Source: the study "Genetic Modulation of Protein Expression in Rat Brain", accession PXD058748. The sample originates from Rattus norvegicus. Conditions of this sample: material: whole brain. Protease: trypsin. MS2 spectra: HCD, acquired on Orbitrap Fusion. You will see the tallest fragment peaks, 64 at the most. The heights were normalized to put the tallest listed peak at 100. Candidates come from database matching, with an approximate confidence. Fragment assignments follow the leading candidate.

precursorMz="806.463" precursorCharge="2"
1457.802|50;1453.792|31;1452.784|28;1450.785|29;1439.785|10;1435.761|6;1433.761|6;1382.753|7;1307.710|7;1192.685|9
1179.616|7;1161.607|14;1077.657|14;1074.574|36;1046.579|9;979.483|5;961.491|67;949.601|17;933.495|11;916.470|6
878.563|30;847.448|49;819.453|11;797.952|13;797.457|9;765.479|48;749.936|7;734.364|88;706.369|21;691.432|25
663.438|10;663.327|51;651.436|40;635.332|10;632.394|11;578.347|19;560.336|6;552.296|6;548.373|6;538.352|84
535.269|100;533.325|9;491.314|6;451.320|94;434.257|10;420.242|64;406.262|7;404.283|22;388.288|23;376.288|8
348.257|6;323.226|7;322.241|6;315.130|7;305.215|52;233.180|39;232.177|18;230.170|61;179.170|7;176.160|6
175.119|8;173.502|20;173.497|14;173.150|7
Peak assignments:
- 305.215: whole tag
- 315.130: DQA internal
- 420.242: b1
- 451.320: y1
- 535.269: b2
- 538.352: y2
- 635.332: a3
- 651.436: y3
- 663.327: b3
- 706.369: a4
- 734.364: b4
- 765.479: y4
- 797.457: p-H2O²⁺
- 797.952: p-NH3²⁺
- 819.453: a5
- 847.448: b5
- 878.563: y5
- 933.495: a6
- 949.601: y6
- 961.491: b6
- 1046.579: a7
- 1074.574: b7
- 1077.657: y7
- 1161.607: b8
- 1192.685: y8
Peptide: [+304.2071]-DDQALNLSK[+304.2071], almost certain
Mods: a TMTpro tag on the N-terminus and a TMTpro tag on K9
Chemical formula: C57[13C]14H120N14[15N]4O23
Theoretical neutral mass: 1610.9125 Da
Matched intensity: 63%
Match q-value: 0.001
Protein match: Trafficking regulator of GLUT4 1 (Trarg1, Q2MHH0)
Measured neutral mass: 1610.911 Da
Order taken from the database: none